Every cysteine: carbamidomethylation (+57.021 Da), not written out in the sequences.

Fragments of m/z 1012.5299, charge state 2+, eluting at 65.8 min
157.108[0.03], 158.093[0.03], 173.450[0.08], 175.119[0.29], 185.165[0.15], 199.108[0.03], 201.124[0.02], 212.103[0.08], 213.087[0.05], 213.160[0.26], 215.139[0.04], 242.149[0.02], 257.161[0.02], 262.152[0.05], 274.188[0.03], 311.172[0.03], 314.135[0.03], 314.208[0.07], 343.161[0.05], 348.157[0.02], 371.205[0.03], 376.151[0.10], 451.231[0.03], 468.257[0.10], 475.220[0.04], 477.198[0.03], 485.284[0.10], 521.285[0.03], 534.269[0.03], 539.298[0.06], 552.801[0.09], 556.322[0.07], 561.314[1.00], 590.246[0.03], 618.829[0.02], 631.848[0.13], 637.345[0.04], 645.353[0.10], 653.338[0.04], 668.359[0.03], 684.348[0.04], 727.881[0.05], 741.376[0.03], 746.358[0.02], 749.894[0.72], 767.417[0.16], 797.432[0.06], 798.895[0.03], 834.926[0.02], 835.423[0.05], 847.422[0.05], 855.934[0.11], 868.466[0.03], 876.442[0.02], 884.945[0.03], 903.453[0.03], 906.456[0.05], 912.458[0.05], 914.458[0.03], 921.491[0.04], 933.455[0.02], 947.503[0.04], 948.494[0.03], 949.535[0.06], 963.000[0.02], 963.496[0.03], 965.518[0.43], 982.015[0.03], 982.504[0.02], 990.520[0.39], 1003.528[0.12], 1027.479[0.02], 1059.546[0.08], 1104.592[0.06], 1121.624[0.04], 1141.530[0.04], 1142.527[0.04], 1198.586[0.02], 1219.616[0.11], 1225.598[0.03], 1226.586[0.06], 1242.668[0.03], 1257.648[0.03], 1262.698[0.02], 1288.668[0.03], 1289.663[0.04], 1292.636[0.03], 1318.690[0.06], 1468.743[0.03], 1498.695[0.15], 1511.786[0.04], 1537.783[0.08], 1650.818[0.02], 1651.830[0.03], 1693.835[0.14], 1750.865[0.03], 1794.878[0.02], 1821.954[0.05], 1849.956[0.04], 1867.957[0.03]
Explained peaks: 157.11 (y1-H2O); 158.09 (y1-NH3); 175.12 (y1); 185.17 (a2); 199.11 (int. TP); 212.10 (int. PN); 213.09 (int. PD); 213.16 (b2); 215.14 (int. LT); 257.16 (y2-NH3); 274.19 (y2); 311.17 (int. PNV); 314.14 (int. TPD); 314.21 (b3); 371.21 (y3-NH3); 376.15 (int. PDY); 468.26 (y4-NH3); 475.22 (int. PDYV); 477.20 (int. TPDY); 485.28 (y4); 534.27 (int. YVDR); 539.30 (y5-NH3); 552.80 (y10-NH3(2+)); 556.32 (y5); 561.31 (y10(2+)); 590.25 (int. PDYVD); 618.83 (y11(2+)); 653.34 (y6-NH3); 668.36 (y12(2+)); 741.38 (y13-NH3(2+)); 749.89 (y13(2+)); 767.42 (y7); 798.90 (y14-NH3(2+)); 847.42 (y15-NH3(2+)); 855.93 (y15(2+)); 868.47 (y8); 903.45 (b8); 906.46 (y16(2+)); 947.50 (y9-H2O); 948.49 (y9-NH3); 963.00 (y17(2+)); 963.50 (y17(2+)+i); 965.52 (y9); 1003.53 (precursor-H2O(2+)); 1059.55 (b9); 1104.59 (y10-NH3); 1121.62 (y10); 1219.62 (y11-NH3); 1257.65 (b11); 1318.69 (y12-NH3); 1468.74 (b13); 1693.84 (y15-NH3); 1750.87 (b16); 1794.88 (y16-NH3); 1821.95 (a17); 1849.96 (b17)
Candidate peptides:
  VLTPDYVDRPTPNAPNVR, near certain
Modified residues: none; Molecular formula: C89H142N26O28; Intensity explained: 71%; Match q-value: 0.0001; Taxon: Fusobacterium nucleatum; Observed mass: 2023.045 Da; Order taken from the database: P4-D5, P12-N13, P15-N16

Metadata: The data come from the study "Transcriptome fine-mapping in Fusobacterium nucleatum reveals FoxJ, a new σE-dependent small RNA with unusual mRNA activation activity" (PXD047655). The sample was obtained from Fusobacterium nucleatum subsp. nucleatum ATCC 23726. Sample details: strain: ATCC 23726; material: cells; genome: NZ_CP028109.1. Digestion of the proteins employed trypsin. Acquisition: HCD on Orbitrap Fusion.